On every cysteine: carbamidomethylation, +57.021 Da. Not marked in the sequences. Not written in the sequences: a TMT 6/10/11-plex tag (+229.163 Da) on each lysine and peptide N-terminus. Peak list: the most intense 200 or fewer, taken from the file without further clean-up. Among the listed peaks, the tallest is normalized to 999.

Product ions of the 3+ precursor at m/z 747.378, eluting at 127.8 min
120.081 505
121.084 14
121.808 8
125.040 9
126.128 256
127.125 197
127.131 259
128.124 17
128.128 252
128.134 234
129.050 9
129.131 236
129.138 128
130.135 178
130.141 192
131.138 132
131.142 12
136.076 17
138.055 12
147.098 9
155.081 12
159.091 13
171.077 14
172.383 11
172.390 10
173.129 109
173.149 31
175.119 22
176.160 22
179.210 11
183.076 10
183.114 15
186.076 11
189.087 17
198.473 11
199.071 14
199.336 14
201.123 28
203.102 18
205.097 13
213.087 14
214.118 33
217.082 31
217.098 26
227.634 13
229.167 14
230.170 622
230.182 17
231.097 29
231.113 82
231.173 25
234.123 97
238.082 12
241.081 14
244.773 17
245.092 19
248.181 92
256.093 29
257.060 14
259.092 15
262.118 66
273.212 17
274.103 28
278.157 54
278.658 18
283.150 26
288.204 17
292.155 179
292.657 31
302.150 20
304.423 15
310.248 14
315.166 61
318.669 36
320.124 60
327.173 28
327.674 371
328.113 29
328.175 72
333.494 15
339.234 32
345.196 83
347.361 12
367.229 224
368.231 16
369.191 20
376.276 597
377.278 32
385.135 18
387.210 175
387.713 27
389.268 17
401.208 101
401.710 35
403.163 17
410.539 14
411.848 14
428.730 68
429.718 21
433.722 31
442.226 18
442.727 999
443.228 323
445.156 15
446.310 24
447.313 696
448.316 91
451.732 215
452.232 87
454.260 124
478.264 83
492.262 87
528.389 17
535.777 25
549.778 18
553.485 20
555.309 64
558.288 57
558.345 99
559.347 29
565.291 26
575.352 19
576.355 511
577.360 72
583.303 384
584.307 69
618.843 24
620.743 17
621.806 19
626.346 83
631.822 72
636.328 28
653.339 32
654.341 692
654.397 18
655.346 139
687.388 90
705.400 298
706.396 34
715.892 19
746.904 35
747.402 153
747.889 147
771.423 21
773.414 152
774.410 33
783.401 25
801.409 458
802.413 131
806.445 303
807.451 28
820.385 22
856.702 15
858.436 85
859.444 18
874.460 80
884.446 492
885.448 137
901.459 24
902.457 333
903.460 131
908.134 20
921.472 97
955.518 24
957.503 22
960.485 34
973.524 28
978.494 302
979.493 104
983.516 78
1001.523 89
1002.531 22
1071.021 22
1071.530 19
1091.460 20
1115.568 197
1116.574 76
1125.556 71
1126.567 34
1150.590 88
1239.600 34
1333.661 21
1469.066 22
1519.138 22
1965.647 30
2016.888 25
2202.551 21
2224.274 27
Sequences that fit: {"HSEAFTVNFGDTEEAK": "firm"}
Mods: only the fixed ones
Matched intensity: 85%
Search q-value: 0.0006
Protein match: Alpha-1-antitrypsin (SERPINA1, P01009)
Location: 163-178
Observed mass: 2239.112 Da
Order taken from the database: none
Marked peaks: 120.081 is imm F; 121.084 is imm F isotope; 126.128 is tag reporter; 127.125 is tag reporter; 127.131 is tag reporter; 128.124 is tag reporter; 128.128 is tag reporter; 128.134 is tag reporter; 129.131 is tag reporter; 129.138 is tag reporter; 130.135 is tag reporter; 130.141 is tag reporter; 131.138 is tag reporter; 131.142 is tag reporter; 173.129 is internal TV-CO; 183.114 is internal TV-H2O; 189.087 is internal SE-CO; 199.071 is internal SE-H2O; 201.123 is internal TV; 203.102 is internal TE-CO; 205.097 is internal FG; 213.087 is internal TE-H2O; 214.118 is internal VN; 217.082 is internal SE; 227.634 is b2^2; 230.170 is intact tag; 231.097 is internal TE; 234.123 is internal NF-CO; 241.081 is internal EE-H2O; 256.093 is internal GDT-H2O; 259.092 is internal EE; 262.118 is internal NF; 274.103 is internal GDT; 283.150 is b3-H2O^2; 292.155 is b3^2; 292.657 is b3^2 isotope; 315.166 is internal TVN; 318.669 is b4-H2O^2; 320.124 is internal FGD; 327.674 is b4^2; 328.175 is b4^2 isotope; 339.234 is a1; 367.229 is b1; 368.231 is b1 isotope; 376.276 is y1; 377.278 is y1 isotope; 401.208 is b5^2; 401.710 is b5^2 isotope; 442.727 is b6-H2O^2; 443.228 is b6-H2O^2 isotope; 447.313 is y2; 448.316 is y2 isotope; 451.732 is b6^2; 452.232 is b6^2 isotope; 454.260 is b2; 492.262 is b7-H2O^2; 549.778 is b8-NH3^2; 555.309 is a3; 558.288 is b8^2; 558.345 is y3-H2O; 559.347 is y3-H2O isotope; 565.291 is b3-H2O; 576.355 is y3; 577.360 is y3 isotope; 583.303 is b3; 584.307 is b3 isotope; 626.346 is a4; 631.822 is b9^2; 636.328 is b4-H2O; 654.341 is b4; 655.346 is b4 isotope; 687.388 is y4-H2O; 705.400 is y4; 706.396 is y4 isotope; 773.414 is a5; 783.401 is b5-H2O; 801.409 is b5; 802.413 is b5 isotope; 806.445 is y5; 807.451 is y5 isotope; 874.460 is a6; 884.446 is b6-H2O; 885.448 is b6-H2O isotope; 902.457 is b6; 903.460 is b6 isotope; 921.472 is y6; 960.485 is y7-H2O; 973.524 is a7; 978.494 is y7; 979.493 is y7 isotope; 983.516 is b7-H2O; 1001.523 is b7; 1002.531 is b7 isotope; 1115.568 is b8; 1116.574 is b8 isotope; 1125.556 is y8; 1126.567 is y8 isotope; 1239.600 is y9

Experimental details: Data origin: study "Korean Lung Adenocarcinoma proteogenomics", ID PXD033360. organism=Homo sapiens. Sample details: material: lung tissue; clinical group: never-smoker lung adenocarcinoma without EGFR or ALK alteration; extract: tryptic peptides, high-pH reversed-phase fraction, global proteome; fraction: 2. Digestion protease: trypsin. Mass spectrometer: Q Exactive. Fragmentation method: HCD.